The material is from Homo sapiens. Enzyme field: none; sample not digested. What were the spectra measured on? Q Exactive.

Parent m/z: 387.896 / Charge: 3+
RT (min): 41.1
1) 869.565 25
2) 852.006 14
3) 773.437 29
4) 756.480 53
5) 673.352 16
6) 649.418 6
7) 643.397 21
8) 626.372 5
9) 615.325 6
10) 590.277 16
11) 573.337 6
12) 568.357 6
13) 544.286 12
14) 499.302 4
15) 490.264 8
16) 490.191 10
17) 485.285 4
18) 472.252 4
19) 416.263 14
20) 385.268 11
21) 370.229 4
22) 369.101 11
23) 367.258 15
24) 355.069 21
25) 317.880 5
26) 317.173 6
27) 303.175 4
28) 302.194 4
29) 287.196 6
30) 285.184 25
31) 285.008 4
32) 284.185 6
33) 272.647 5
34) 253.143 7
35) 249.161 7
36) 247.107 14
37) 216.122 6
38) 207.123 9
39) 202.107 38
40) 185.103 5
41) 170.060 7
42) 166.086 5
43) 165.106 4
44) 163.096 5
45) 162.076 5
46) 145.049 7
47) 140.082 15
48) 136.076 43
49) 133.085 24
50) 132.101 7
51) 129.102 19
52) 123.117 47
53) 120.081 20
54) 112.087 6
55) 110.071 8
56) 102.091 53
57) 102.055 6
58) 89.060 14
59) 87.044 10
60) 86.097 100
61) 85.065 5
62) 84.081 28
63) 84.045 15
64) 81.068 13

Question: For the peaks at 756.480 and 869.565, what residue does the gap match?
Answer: A gap of 113.085 fits leucine or isoleucine (L/I), residue mass 113.084.

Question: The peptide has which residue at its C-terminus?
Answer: L/I (leucine or isoleucine).

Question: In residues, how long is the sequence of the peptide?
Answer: Peptide length = 9 residues.

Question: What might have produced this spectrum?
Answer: EYIRALQRL - 99%

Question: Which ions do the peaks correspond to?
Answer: 84.045 (imm(E-H2O)), 86.097 (imm(L/I)), 102.055 (a1), 112.087 (imm(R-NH3)), 132.101 (y1), 136.076 (imm(Y)), 272.647 (b4-H2O++), 317.173 (b5++), 370.229 (y6-NH3++), 416.263 (y3), 544.286 (b4-H2O), 615.325 (b5-H2O), 756.480 (y6), 869.565 (y7)

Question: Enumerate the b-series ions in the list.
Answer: b5.

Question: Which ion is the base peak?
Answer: At m/z 86.097 the ion is imm(L/I), which denotes the immonium ion of leucine or isoleucine.